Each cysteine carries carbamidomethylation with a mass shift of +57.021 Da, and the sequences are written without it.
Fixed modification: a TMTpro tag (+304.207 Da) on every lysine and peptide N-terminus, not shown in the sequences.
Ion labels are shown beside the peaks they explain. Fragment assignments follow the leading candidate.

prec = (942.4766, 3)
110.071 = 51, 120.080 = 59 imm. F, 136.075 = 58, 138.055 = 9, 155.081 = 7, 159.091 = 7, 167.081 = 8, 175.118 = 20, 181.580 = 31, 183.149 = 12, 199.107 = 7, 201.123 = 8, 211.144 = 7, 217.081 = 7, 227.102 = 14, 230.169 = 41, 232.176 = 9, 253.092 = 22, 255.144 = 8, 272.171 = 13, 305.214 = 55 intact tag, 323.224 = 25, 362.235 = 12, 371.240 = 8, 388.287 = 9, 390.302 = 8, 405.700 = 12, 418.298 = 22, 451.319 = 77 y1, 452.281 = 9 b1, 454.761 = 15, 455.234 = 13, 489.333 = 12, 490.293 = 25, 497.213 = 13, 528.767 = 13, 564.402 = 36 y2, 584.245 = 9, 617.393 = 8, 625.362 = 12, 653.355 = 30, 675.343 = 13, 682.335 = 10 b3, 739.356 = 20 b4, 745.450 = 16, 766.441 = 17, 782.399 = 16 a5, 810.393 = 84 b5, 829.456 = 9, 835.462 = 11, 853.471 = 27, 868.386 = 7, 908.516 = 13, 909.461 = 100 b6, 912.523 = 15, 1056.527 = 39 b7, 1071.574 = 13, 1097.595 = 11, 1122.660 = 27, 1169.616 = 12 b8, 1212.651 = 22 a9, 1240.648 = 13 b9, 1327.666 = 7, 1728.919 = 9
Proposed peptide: FDDGAVFLAACSSGDTDEVLK
How sure: 0.99
Not ruled out: nothing close
Modified residues: only the fixed ones | Chemical formula: C111[13C]14H195N25[15N]4O42S | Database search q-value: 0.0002 | Measured neutral mass: 2824.408 Da

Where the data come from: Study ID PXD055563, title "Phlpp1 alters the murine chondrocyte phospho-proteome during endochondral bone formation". Species sampled: Mus musculus. Protease used: trypsin. Spectrometer: Orbitrap Fusion Lumos.